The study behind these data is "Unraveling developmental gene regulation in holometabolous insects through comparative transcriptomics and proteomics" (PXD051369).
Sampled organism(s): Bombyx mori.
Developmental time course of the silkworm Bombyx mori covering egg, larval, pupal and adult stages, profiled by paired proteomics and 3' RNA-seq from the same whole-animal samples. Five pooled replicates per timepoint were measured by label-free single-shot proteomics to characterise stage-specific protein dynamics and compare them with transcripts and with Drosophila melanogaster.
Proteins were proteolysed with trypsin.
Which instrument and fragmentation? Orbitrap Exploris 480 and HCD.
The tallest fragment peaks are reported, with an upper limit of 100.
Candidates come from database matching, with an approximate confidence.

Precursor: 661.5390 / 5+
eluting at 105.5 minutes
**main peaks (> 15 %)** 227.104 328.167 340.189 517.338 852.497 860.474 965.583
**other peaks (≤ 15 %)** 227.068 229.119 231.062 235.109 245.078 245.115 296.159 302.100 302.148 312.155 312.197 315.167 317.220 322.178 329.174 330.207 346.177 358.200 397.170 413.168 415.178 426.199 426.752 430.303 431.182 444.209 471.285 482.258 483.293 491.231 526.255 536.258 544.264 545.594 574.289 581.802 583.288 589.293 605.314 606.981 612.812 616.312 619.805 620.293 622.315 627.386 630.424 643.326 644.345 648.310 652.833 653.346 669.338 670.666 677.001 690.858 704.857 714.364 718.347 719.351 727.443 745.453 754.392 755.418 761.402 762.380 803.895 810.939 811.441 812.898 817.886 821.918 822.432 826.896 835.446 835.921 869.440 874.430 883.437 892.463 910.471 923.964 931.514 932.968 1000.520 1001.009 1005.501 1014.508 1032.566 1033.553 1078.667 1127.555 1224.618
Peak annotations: 227.068 is b2-H2O; 245.078 is b2; 302.100 is int. AN[+0.9840]D; 317.220 is y3; 328.167 is int. PFT-H2O; 346.177 is int. PFT; 397.170 is b4-H2O; 415.178 is b4; 430.303 is y4; 431.182 is int. N[+0.9840]DLS; 517.338 is y5; 574.289 is int. HWHL; 581.802 is y11-NH3²⁺; 589.293 is b14³⁺; 622.315 is b15³⁺; 630.424 is y6; 727.443 is y7-H2O; 745.453 is y7; 761.402 is y14-NH3²⁺; 817.886 is b13-H2O²⁺; 826.896 is b13²⁺; 860.474 is y8; 883.437 is b14²⁺; 892.463 is b8; 923.964 is b15-H2O²⁺; 931.514 is y9; 932.968 is b15²⁺; 1005.501 is b16-H2O²⁺; 1014.508 is b16²⁺; 1032.566 is y10; 1127.555 is b18-H2O²⁺
Likeliest peptide: EDIGINLHHYHWHLVYPFTAN[+0.9840]DLSIVAK (99%)
PTMs: deamidation on N21; Theoretical neutral mass: 3302.6513 Da; Mass error: +2.2 ppm; Intensity explained: 36%; Cleavages seen: 15 of 27; Neutral mass: 3302.659 Da